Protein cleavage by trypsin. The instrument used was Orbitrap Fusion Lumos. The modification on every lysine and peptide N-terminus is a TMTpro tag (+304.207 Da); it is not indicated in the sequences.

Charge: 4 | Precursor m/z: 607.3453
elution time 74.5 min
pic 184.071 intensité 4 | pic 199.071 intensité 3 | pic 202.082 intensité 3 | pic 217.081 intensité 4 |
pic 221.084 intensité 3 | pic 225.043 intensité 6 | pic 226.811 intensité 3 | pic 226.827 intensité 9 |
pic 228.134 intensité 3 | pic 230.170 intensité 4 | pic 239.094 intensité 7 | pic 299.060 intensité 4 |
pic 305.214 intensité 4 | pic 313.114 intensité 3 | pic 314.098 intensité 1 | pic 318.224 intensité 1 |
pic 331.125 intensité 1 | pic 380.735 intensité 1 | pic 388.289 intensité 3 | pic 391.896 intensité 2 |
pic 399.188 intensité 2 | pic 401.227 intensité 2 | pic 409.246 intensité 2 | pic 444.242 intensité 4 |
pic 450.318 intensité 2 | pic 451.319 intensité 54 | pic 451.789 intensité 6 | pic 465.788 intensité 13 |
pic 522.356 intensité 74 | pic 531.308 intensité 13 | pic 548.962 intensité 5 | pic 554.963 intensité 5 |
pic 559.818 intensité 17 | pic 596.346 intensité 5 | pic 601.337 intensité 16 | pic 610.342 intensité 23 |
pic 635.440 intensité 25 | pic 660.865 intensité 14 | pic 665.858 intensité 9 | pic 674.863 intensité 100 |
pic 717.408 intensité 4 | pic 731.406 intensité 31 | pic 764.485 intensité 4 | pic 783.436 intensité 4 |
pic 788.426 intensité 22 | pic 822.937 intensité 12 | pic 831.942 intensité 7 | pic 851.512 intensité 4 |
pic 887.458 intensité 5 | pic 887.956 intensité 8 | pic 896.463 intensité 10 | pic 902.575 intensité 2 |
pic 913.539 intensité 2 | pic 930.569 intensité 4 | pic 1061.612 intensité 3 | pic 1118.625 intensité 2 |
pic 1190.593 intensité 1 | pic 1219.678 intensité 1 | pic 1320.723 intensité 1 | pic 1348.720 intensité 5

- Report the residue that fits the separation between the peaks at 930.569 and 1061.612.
  A residue mass of 131.040, that of methionine (M), matches the observed gap of 131.043.

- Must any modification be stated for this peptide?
  None to report.

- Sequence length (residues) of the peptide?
  Number of residues: 17.

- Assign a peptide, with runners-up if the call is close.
  RGELGIMGTELNSELAK
How sure: almost certain, 99%

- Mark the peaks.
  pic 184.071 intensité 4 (int. NS-18) | pic 199.071 intensité 3 (int. SE-18) | pic 202.082 intensité 3 (int. NS) | pic 217.081 intensité 4 (int. SE) |
pic 221.084 intensité 3 (unknown) | pic 225.043 intensité 6 (unknown) | pic 226.811 intensité 3 (unknown) | pic 226.827 intensité 9 (unknown) |
pic 228.134 intensité 3 (int. LN) | pic 230.170 intensité 4 (unknown) | pic 239.094 intensité 7 (unknown) | pic 299.060 intensité 4 (unknown) |
pic 305.214 intensité 4 (cleaved tag) | pic 313.114 intensité 3 (int. NSE-18) | pic 314.098 intensité 1 (unknown) | pic 318.224 intensité 1 (y3(2+)) |
pic 331.125 intensité 1 (int. NSE) | pic 380.735 intensité 1 (b4(2+)) | pic 388.289 intensité 3 (unknown) | pic 391.896 intensité 2 (unknown) |
pic 399.188 intensité 2 (unknown) | pic 401.227 intensité 2 (unknown) | pic 409.246 intensité 2 (b5(2+)) | pic 444.242 intensité 4 (unknown) |
pic 450.318 intensité 2 (unknown) | pic 451.319 intensité 54 (y1) | pic 451.789 intensité 6 (unknown) | pic 465.788 intensité 13 (b6(2+)) |
pic 522.356 intensité 74 (y2) | pic 531.308 intensité 13 (b7(2+)) | pic 548.962 intensité 5 (unknown) | pic 554.963 intensité 5 (unknown) |
pic 559.818 intensité 17 (b8(2+)) | pic 596.346 intensité 5 (unknown) | pic 601.337 intensité 16 (b9-18(2+)) | pic 610.342 intensité 23 (b9(2+)) |
pic 635.440 intensité 25 (y3) | pic 660.865 intensité 14 (unknown) | pic 665.858 intensité 9 (b10-18(2+)) | pic 674.863 intensité 100 (b10(2+)) |
pic 717.408 intensité 4 (unknown) | pic 731.406 intensité 31 (b11(2+)) | pic 764.485 intensité 4 (y4) | pic 783.436 intensité 4 (unknown) |
pic 788.426 intensité 22 (b12(2+)) | pic 822.937 intensité 12 (b13-18(2+)) | pic 831.942 intensité 7 (b13(2+)) | pic 851.512 intensité 4 (y5) |
pic 887.458 intensité 5 (b14-18(2+)) | pic 887.956 intensité 8 (b14-17(2+)) | pic 896.463 intensité 10 (b14(2+)) | pic 902.575 intensité 2 (a6) |
pic 913.539 intensité 2 (b6-17) | pic 930.569 intensité 4 (b6) | pic 1061.612 intensité 3 (b7) | pic 1118.625 intensité 2 (b8) |
pic 1190.593 intensité 1 (unknown) | pic 1219.678 intensité 1 (b9) | pic 1320.723 intensité 1 (a10) | pic 1348.720 intensité 5 (b10)

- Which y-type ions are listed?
  y1, y2, y3, y4 and y5.

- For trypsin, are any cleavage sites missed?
  1 in total, after R1.